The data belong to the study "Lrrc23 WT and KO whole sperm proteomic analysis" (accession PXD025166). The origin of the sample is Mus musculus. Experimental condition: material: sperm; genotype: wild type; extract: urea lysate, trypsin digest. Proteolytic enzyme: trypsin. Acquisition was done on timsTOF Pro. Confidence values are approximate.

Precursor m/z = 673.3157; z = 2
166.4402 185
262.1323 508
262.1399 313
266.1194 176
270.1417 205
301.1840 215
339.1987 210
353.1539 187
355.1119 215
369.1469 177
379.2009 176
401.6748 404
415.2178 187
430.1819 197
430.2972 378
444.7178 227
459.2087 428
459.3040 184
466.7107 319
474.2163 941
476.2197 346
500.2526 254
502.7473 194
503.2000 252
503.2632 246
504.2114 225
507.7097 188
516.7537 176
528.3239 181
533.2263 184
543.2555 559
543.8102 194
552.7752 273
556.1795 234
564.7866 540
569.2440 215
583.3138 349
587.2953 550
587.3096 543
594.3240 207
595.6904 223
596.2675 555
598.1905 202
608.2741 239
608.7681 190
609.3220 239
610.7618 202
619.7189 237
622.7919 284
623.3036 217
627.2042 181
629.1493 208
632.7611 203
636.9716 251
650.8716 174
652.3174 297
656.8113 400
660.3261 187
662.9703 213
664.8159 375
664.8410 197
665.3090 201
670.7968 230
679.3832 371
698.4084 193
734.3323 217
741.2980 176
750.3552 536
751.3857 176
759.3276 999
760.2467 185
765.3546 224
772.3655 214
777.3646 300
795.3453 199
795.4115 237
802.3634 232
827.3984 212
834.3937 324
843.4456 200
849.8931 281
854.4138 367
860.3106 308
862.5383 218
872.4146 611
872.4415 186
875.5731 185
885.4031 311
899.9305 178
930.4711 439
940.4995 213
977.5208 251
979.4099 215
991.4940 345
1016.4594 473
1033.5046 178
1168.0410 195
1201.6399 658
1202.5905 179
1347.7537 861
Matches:
1. TDIEHYIPDDK (confidence 0.99)
Modifications: none; Calculated mass: 1344.6198 Da; Precursor error: -2.2 ppm; Cleavages seen: 7 of 10; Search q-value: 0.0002; Protein match: Hyaluronidase PH-20 (Spam1, P48794); Protein's organism: Mus musculus; Neutral mass: 1344.617 Da; Residues whose order the peaks leave open: D2-I3, P8-D9, D10-K11
Fragment matches: y2 = 262.1399 | y4 = 474.2163 | y5 = 587.3096 | y6 = 750.3552 | y8 = 1016.4594 | y10(2+) = 622.7919 | b4 = 459.2087 | b5 = 596.2675 | b6 = 759.3276 | b7 = 872.4146 | b7-H2O = 854.4138 | internal-IEHY = 543.2555